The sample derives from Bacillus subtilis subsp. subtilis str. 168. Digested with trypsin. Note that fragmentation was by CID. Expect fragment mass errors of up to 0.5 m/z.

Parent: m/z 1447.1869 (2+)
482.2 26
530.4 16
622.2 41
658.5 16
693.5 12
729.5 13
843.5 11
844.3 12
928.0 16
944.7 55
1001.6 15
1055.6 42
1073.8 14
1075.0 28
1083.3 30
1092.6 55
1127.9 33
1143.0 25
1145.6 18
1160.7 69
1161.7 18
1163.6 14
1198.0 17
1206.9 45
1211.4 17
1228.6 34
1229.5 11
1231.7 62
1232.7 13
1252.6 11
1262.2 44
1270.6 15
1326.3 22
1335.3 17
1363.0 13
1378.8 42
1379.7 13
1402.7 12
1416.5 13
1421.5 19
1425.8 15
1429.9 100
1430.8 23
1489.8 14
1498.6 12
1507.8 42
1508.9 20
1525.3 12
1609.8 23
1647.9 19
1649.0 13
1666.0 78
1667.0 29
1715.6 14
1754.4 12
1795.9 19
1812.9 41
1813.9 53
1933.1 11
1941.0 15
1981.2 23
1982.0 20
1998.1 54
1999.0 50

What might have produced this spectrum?
[Gln->pyro-Glu]-QNQQSAAGQGQFGTEFASETNAQQVRK (prob. 90%)

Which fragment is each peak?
{"1666.0": "y15", "1160.7": "y10", "1231.7": "y11", "944.7": "y8", "1998.1": "y18", "1813.9": "y16 isotope", "1999.0": "y18 isotope", "1206.9": "y23(2+)", "1378.8": "y12", "1507.8": "y13", "1055.6": "y9-H2O", "1812.9": "y16", "1228.6": "b12", "1127.9": "y21(2+)", "1667.0": "y15 isotope", "482.2": "b4", "1508.9": "y13 isotope", "1647.9": "y15-H2O", "1795.9": "y16-NH3", "1161.7": "y10 isotope", "658.5": "y5", "530.4": "y4", "1270.6": "y24(2+)", "1941.0": "y17", "1073.8": "y9", "1489.8": "y13-H2O", "1232.7": "y11 isotope", "1649.0": "y15-H2O isotope", "729.5": "y6", "1379.7": "y12 isotope", "843.5": "y7", "1229.5": "b12 isotope"}

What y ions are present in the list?
y4, y5, y6, y7, y8, y9, y10, y11, y12, y13, y15, y16, y17, y18, y21, y23 and y24.

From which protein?
Small, acid-soluble spore protein gamma-type (sspE, P07784), residues 18 to 44.

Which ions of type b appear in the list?
b4 and b12.

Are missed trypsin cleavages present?
1, located after R26.